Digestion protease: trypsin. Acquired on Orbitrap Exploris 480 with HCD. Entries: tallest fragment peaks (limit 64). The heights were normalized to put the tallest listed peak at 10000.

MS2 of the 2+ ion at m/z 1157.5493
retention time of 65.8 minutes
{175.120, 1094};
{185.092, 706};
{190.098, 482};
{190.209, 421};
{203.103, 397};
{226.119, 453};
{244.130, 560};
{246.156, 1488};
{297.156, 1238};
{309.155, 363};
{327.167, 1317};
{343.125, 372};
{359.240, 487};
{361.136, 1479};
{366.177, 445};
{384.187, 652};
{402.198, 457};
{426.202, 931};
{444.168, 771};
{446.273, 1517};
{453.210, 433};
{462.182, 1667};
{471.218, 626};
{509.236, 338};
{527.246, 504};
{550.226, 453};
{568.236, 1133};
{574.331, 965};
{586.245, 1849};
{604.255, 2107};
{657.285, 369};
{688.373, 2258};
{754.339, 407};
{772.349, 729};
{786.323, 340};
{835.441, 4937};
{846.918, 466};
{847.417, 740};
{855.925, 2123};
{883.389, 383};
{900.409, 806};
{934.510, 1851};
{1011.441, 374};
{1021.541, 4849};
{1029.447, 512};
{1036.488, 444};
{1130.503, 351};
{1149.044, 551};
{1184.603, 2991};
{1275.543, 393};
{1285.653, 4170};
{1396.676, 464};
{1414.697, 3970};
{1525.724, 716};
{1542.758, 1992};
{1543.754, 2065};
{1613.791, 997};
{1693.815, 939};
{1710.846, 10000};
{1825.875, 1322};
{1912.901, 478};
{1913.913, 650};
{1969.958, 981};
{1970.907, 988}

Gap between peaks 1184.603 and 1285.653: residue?
Peak-to-peak difference 101.050; matches threonine (T), residue mass 101.048.

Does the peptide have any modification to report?
None.

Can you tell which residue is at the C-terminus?
Residue: arginine (R).

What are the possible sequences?
AATTGSDPAQETYSVFNQSIAR
Confidence in the match: 0.99
Competing matches: none found

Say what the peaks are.
175.12: y1
185.09: internal TT-18
203.10: internal TT
226.12: b3-18
244.13: b3
246.16: y2
297.16: internal PAQ
327.17: b4-18
359.24: y3
361.14: internal TGSD
384.19: b5-18
402.20: b5
446.27: y4
471.22: b6-18
527.25: internal PAQET
574.33: y5
586.25: b7-18
604.26: b7
688.37: y6
754.34: b9-18
772.35: b9
835.44: y7
846.92: y15-18^2
847.42: y15-17^2
855.93: y15^2
900.41: b10
934.51: y8
1011.44: b11-18
1021.54: y9
1029.45: b11
1130.50: b12
1149.04: precursor-17^2
1184.60: y10
1275.54: b13-18
1285.65: y11
1396.68: y12-18
1414.70: y12
1525.72: y13-17
1542.76: y13
1543.75: y13 isotope
1613.79: y14
1693.82: y15-17
1710.85: y15
1825.88: y16
1912.90: y17
1913.91: y17 isotope